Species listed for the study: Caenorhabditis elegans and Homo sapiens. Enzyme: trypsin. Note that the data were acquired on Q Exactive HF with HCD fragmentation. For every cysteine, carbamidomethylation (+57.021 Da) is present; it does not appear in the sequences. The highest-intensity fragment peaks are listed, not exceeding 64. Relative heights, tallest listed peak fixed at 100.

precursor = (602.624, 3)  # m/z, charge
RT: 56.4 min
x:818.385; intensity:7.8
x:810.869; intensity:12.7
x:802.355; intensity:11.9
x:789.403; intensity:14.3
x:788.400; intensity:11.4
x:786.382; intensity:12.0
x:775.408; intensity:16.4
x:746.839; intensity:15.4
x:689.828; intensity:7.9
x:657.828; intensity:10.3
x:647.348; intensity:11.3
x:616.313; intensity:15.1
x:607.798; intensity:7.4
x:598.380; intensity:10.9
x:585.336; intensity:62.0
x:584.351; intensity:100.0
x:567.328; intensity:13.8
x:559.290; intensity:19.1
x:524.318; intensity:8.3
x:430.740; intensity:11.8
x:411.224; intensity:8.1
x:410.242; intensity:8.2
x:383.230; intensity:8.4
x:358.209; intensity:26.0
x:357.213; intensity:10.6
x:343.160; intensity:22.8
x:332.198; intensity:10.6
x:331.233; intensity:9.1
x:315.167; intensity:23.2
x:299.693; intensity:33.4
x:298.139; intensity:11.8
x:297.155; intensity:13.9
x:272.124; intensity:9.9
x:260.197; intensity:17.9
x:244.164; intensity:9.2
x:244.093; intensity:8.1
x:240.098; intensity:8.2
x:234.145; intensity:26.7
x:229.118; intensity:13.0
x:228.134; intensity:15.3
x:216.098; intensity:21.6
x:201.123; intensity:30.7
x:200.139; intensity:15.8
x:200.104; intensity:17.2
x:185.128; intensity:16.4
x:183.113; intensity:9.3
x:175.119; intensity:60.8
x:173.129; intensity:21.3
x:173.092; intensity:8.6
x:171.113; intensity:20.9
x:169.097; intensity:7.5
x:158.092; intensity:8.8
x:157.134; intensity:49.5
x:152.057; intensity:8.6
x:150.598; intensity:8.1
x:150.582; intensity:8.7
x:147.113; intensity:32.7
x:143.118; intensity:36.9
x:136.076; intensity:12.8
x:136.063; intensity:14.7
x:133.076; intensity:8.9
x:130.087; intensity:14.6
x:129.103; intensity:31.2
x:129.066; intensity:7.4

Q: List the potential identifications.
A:
  AVEQM[Oxidation]NGAEFN[Deamidated]GRPLR (0.98)

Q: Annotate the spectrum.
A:
| m/z | ion |
|---|---|
| 175.119 | y1 |
| 598.380 | y5 |
| 299.693 | y5(2+) |
| 430.740 | y7(2+) |
| 559.290 | y10(2+) |
| 616.313 | y11(2+) |
| 689.828 | y12(2+) |
| 818.385 | y14(2+) |
| 171.113 | b2 |
| 158.092 | y1-NH3 |
| 607.798 | y11-NH3(2+) |
| 657.828 | y12-CH4SO(2+) |
| 786.382 | y14-CH4SO(2+) |
| 143.118 | a2 |

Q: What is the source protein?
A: RRM domain-containing protein (rbm-3.1, O45712, Caenorhabditis elegans), residues 62 to 77.

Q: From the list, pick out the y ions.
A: y1, y5, y7, y10, y11, y12 and y14.

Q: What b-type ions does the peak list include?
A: b2.